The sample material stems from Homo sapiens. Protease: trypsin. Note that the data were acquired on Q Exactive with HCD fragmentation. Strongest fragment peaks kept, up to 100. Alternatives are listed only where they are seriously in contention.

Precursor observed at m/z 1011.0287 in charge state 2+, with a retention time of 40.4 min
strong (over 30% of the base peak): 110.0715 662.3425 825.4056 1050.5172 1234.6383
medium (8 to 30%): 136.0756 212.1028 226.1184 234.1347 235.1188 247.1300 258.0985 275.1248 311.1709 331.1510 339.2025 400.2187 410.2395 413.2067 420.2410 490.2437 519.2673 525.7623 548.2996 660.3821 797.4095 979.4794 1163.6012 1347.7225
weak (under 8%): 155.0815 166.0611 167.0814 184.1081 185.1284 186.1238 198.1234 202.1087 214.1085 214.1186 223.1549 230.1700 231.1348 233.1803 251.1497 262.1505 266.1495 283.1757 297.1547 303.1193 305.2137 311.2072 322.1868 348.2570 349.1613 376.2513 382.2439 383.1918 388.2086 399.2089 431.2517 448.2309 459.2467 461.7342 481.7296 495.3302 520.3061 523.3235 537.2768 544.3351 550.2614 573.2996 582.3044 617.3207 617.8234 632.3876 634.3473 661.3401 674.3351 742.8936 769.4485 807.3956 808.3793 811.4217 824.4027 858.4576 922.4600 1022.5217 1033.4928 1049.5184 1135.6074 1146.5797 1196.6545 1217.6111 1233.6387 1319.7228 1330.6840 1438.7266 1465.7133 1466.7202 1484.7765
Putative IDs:
1. [TMTpro]-DQNYPGAIAIHHPNVA: 0.99
Modifications: a TMTpro tag on the N-terminus | Elemental formula: C84[13C]7H138N24[15N]2O26 | Calculated mass: 2020.0451 Da | Share of listed intensity explained: 76% | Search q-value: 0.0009 | Neutral mass: 2020.043 Da | Residues the ladder does not order: P13-A16
Labelled peaks: 110.07 [imm. H]; 136.08 [imm. Y]; 155.08 [int(PG)]; 184.11 [int(PN-CO)]; 185.13 [int(AI)]; 186.12 [int(NV-CO)]; 212.10 [int(PN)]; 214.12 [int(NV)]; 223.15 [int(IH-CO)]; 226.12 [int(PGA)]; 235.12 [int(HP)]; 247.13 [int(HH-CO)]; 251.15 [int(IH)]; 275.12 [int(HH)]; 305.21 [intact tag]; 311.17 [int(PNV)]; 322.19 [int(AIH)]; 339.20 [int(PGAI)]; 349.16 [int(HPN)]; 383.19 [y(4)-NH3]; 388.21 [int(IHH)]; 400.22 [y(4)]; 410.24 [int(PGAIA)]; 420.24 [b(1)]; 448.23 [int(HPNV)]; 459.25 [int(AIHH)]; 520.31 [a(2)]; 523.32 [int(PGAIAI)]; 537.28 [y(5)]; 548.30 [b(2)]; 634.35 [a(3)]; 662.34 [b(3)]; 674.34 [y(6)]; 742.89 [b(11)++]; 797.41 [a(4)]; 807.40 [b(4)-H2O]; 808.38 [b(4)-NH3]; 811.42 [b(12)++]; 825.41 [b(4)]; 858.46 [y(8)]; 922.46 [b(5)]; 979.48 [b(6)]; 1022.52 [a(7)]; 1033.49 [b(7)-NH3]; 1050.52 [b(7)]; 1135.61 [a(8)]; 1146.58 [b(8)-NH3]; 1163.60 [b(8)]; 1196.65 [y(12)]; 1217.61 [b(9)-NH3]; 1234.64 [b(9)]; 1319.72 [a(10)]; 1330.68 [b(10)-NH3]; 1347.72 [b(10)]; 1484.78 [b(11)]